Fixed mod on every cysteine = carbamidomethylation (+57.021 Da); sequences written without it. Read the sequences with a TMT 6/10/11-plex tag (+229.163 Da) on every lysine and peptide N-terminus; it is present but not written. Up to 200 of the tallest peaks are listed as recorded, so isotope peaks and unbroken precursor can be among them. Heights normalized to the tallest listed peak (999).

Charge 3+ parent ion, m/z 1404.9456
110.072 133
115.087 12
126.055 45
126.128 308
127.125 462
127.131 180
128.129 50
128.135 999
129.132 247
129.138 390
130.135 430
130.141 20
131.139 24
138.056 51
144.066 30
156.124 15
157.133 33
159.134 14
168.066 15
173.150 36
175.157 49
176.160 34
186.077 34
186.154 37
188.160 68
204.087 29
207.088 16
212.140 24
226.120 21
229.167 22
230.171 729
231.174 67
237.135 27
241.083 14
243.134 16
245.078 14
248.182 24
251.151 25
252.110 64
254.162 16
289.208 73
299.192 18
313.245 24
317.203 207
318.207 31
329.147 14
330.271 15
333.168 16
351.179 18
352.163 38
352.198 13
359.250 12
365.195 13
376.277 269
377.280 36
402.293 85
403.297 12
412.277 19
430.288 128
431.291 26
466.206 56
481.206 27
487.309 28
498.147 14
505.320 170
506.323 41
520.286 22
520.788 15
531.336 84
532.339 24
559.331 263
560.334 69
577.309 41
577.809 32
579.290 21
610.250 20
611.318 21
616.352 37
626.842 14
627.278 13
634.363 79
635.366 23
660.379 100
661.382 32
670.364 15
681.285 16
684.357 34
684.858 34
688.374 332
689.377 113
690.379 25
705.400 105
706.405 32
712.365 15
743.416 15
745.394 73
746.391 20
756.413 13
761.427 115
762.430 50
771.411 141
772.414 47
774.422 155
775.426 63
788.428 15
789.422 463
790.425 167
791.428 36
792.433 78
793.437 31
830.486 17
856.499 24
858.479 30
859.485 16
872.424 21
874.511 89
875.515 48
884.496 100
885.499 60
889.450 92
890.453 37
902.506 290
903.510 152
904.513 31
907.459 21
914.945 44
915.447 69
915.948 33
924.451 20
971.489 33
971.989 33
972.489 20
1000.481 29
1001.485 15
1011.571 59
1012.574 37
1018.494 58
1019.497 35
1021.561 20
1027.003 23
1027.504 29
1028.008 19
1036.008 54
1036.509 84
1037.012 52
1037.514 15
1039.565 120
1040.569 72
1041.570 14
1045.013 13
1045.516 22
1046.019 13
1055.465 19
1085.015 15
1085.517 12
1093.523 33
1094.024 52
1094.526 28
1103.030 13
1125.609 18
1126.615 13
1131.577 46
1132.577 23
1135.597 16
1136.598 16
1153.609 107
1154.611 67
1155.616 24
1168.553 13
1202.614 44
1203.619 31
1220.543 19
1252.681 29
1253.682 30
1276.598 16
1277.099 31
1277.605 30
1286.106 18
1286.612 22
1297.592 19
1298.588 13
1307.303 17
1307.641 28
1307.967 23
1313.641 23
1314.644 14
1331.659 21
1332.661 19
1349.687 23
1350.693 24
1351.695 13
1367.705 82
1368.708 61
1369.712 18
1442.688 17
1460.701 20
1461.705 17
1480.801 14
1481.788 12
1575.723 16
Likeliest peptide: SLEETLHNVDLS[Phospho]S[Phospho]DDELPRDEEALEDS[Phospho]AEEK, very high
Elemental formula: C160[13C]8H271N40[15N]2O77P3; Mass error: +3.5 ppm; Cleavages seen: 15 of 30; Protein: Caveolae-associated protein 2 (Cavin2, Q63918); Species: Mus musculus; Precursor neutral mass: 4211.815 Da; Order taken from the database: S12-S27
Marked peaks:
110.072 Imm-H
126.128 reporter ion
127.125 reporter ion
127.131 reporter ion
128.129 reporter ion
128.135 reporter ion
129.132 reporter ion
129.138 reporter ion
130.135 reporter ion
130.141 reporter ion
131.139 reporter ion
230.171 intact tag
231.174 intact tag iso1
243.134 int LE
245.078 int DE
251.151 int LH
252.110 int HN
254.162 int PR
289.208 a1
317.203 b1
318.207 b1 iso1
329.147 int NVD
351.179 int HNV
352.198 int TLH
359.250 y1-NH3
365.195 int LHN
376.277 y1
377.280 y1 iso1
402.293 a2
403.297 a2 iso1
412.277 b2-H2O
430.288 b2
431.291 b2 iso1
466.206 int HNVD
487.309 y2-H2O
505.320 y2
506.323 y2 iso1
520.286 b7^2
520.788 b7^2 iso1
531.336 a3
532.339 a3 iso1
559.331 b3
560.334 b3 iso1
577.309 b8^2
577.809 b8^2 iso1
616.352 y3-H2O
626.842 b9^2
627.278 int PRDEE
634.363 y3
635.366 y3 iso1
660.379 a4
661.382 a4 iso1
670.364 b4-H2O
684.357 b10^2
684.858 b10^2 iso1
688.374 b4
689.377 b4 iso1
690.379 b4 iso2
705.400 y4
706.405 y4 iso1
761.427 a5
762.430 a5 iso1
771.411 b5-H2O
772.414 b5-H2O iso1
774.422 y5-H3PO4
775.426 y5-H3PO4 iso1
789.422 b5
790.425 b5 iso1
791.428 b5 iso2
874.511 a6
875.515 a6 iso1
884.496 b6-H2O
885.499 b6-H2O iso1
889.450 y6-H3PO4
890.453 y6-H3PO4 iso1
902.506 b6
903.510 b6 iso1
904.513 b6 iso2
914.945 y14-H3PO4^2
915.447 y14-H3PO4^2 iso1
915.948 y14-H3PO4^2 iso2
971.489 y15-H3PO4^2
971.989 y15-H3PO4^2 iso1
972.489 y15-H3PO4^2 iso2
1011.571 a7
1012.574 a7 iso1
1018.494 y7-H3PO4
1019.497 y7-H3PO4 iso1
1021.561 b7-H2O
1036.008 y16-H3PO4^2
1036.509 y16-H3PO4^2 iso1
1037.012 y16-H3PO4^2 iso2
1037.514 y16-H3PO4^2 iso3
1039.565 b7
1040.569 b7 iso1
1041.570 b7 iso2
1093.523 y17-H3PO4^2
1094.024 y17-H3PO4^2 iso1
1094.526 y17-H3PO4^2 iso2
1125.609 a8
1126.615 a8 iso1
1131.577 y8-H3PO4
1132.577 y8-H3PO4 iso1
1135.597 b8-H2O
1136.598 b8-H2O iso1
1153.609 b8
1154.611 b8 iso1
1155.616 b8 iso2
1202.614 y9-H3PO4
1203.619 y9-H3PO4 iso1
1252.681 b9
1253.682 b9 iso1
1331.659 y10-H3PO4
1332.661 y10-H3PO4 iso1
1349.687 b10-H2O
1350.693 b10-H2O iso1
1351.695 b10-H2O iso2
1367.705 b10
1368.708 b10 iso1
1369.712 b10 iso2
1460.701 y11-H3PO4
1461.705 y11-H3PO4 iso1
1480.801 b11
1481.788 b11 iso1
1575.723 y12-H3PO4

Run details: The sample originates from Mus musculus. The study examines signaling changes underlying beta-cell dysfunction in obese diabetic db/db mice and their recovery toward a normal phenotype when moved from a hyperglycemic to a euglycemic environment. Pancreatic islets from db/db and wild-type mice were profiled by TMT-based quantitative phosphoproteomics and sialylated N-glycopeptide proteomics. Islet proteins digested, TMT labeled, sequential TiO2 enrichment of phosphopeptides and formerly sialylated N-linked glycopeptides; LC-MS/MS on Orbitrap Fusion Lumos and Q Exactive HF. Sample conditions: strain: C57BL/6J; material: pancreatic islets.